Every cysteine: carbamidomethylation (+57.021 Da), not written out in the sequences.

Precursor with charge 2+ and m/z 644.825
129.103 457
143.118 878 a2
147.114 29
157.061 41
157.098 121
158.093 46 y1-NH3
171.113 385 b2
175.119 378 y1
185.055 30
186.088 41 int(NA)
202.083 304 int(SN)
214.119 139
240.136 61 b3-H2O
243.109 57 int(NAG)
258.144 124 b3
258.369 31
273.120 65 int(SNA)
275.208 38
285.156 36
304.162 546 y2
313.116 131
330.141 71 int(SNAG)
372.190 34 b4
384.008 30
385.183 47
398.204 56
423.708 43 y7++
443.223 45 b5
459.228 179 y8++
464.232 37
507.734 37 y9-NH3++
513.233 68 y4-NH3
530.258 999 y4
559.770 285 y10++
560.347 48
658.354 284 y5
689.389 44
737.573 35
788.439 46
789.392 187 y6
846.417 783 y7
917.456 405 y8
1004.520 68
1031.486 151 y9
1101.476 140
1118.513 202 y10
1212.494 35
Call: GISNAGMKPEER
Estimated confidence: very likely, 90%
Also possible: none in contention
Backbone bonds with an ion: 9 of 11
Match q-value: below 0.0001
Protein: Probable pyridoxal 5'-phosphate synthase subunit pdx-1 (pdx-1, Q9C1K6)
Protein positions: 291-302
Observed mass: 1287.635 Da

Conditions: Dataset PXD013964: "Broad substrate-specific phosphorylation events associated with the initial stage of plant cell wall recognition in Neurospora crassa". Species of origin: Neurospora crassa. Sample details: strain: FGSC 2489; genotype: wild type; medium: Vogel's salts, pre-grown on 2% sucrose; treatment: D-xylose; dose: 2 mM; time: 2 minute. Protease: trypsin. The peptides were measured on Q Exactive.